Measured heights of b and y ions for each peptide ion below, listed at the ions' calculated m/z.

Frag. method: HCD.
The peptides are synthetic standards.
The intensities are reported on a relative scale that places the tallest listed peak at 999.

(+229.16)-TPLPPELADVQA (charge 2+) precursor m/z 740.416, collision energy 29
218.114	310	y2
317.182	50	y3
331.218	70	b1
432.209	10	y4
541.355	999	b3
638.407	70	b4
864.503	400	b6
939.478	90	y9
977.587	100	b7
1048.624	100	b8
1163.651	360	b9
1262.719	290	b10

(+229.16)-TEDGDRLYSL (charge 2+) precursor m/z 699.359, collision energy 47
132.102	240	y1
219.134	360	y2
331.218	539	b1
452.222	270	b6 2+
460.260	539	b2
575.287	999	b3
632.309	350	b4
651.382	350	y5
747.336	829	b5
823.431	450	y7
938.458	70	y8
1067.500	40	y9

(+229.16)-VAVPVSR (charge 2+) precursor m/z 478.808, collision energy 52
175.119	549	y1
262.151	100	y2
329.239	480	b1
361.219	20	y3
400.276	999	b2
458.272	150	y4
499.344	460	b3
557.341	20	y5
628.378	30	y6

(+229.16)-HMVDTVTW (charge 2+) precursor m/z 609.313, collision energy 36
205.097	470	y1
306.145	430	y2
356.686	440	b4 2+
367.229	390	b1
407.210	120	b5 2+
498.270	529	b2
597.338	330	b3
712.365	999	b4
813.413	649	b5
912.481	170	b6
1013.529	30	b7

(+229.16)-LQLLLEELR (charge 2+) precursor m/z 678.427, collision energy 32
175.119	340	y1
288.203	999	y2
343.254	310	b1
417.246	210	y3
471.313	210	b2
546.288	40	y4
584.397	220	b3
659.372	90	y5
697.481	390	b4
772.456	140	y6
810.565	260	b5
885.540	140	y7
939.608	360	b6
1013.599	320	y8
1068.650	719	b7
1181.734	130	b8

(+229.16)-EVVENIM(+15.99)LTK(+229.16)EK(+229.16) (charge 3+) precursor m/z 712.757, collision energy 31
359.213	909	b1
376.276	819	y1
431.792	639	y3 2+
458.281	569	b2
482.316	519	y4 2+
505.318	519	y2
538.858	410	y5 2+
557.350	569	b3
686.392	649	b4
725.939	410	y8 2+
790.460	320	y9 2+
800.435	999	b5
816.476	190	b10 2+
839.994	440	y10 2+
862.576	260	y3
880.997	390	b11 2+
889.529	500	y11 2+
913.519	609	b6
963.624	460	y4
1060.555	250	b7
1076.708	270	y5

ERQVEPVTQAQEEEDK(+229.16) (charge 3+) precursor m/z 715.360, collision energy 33
286.151	27	b2
370.190	162	b6 2+
376.276	648	y1
419.725	108	b7 2+
470.248	135	b8 2+
491.303	567	y2
513.278	162	b4
534.278	54	b9 2+
569.796	135	b10 2+
620.345	648	y3
642.321	999	b5
698.347	135	b12 2+
749.388	648	y4
751.880	81	y11 2+
838.442	513	b7
878.430	567	y5
939.489	189	b8
1006.489	162	y6
1067.548	189	b9
1077.526	189	y7
1138.585	162	b10
1205.585	27	y8
1266.644	54	b11

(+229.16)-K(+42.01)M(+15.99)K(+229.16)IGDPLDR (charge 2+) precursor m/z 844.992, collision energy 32
175.119	250	y1
290.146	10	y2
400.276	50	b1
500.283	999	y4
595.354	20	b6 2+
672.331	10	y6
1189.702	70	b6

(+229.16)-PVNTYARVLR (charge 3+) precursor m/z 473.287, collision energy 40
175.119	999	y1
288.203	118	y2
307.708	13	y5 2+
387.271	131	y3
389.240	39	y6 2+
426.291	302	b2
439.764	66	y7 2+
496.785	39	y8 2+
516.295	145	b7 2+
540.334	355	b3
546.320	53	y9 2+
565.830	13	b8 2+
622.372	105	b9 2+
641.382	158	b4
804.445	39	b5
875.482	39	b6
878.521	26	y7
992.564	39	y8
1031.583	39	b7

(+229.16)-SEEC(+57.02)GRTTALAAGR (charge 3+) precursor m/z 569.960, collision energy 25
175.119	240	y1
232.140	70	y2
303.178	60	y3
374.215	140	y4
446.245	190	b2
474.724	360	b6 2+
487.299	130	y5
525.248	140	b7 2+
567.296	999	y11 2+
575.287	440	b3
631.817	450	y12 2+
659.383	170	y7
667.832	150	b10 2+
703.351	380	b11 2+
735.318	70	b4
738.869	350	b12 2+
760.431	300	y8
767.380	500	b13 2+

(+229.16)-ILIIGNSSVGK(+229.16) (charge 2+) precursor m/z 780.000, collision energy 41
343.254	789	b1
376.276	140	y1
433.297	430	y2
456.338	999	b2
532.366	140	y3
569.422	599	b3
619.398	120	y4
682.506	150	b4
706.430	120	y5
739.528	70	b5
820.473	70	y6
853.571	40	b6
877.494	300	y7
940.603	40	b7
990.578	200	y8
1027.635	40	b8
1103.662	70	y9
1126.703	20	b9
1216.746	80	y10

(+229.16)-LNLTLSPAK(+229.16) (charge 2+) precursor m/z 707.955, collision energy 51
343.254	659	b1
376.276	340	y1
447.313	90	y2
457.297	999	b2
544.366	230	y3
570.381	270	b3
631.398	80	y4
671.429	200	b4
744.482	10	y5
784.513	20	b5

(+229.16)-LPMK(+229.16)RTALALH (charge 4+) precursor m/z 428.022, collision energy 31
156.077	999	y1
269.161	31	y2
343.254	125	b1
362.240	62	b5 3+
419.602	31	b7 3+
457.297	125	b8 3+
464.806	62	b4 2+
480.976	874	b9 3+
518.670	968	b10 3+
685.441	94	b8 2+
720.960	187	b9 2+

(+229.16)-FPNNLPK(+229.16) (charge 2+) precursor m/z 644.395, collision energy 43
376.276	180	y1
377.239	470	b1
473.328	999	y2
586.413	60	y3
588.334	60	b3
700.456	30	y4
702.377	150	b4
814.498	20	y5
815.461	40	b5
911.551	80	y6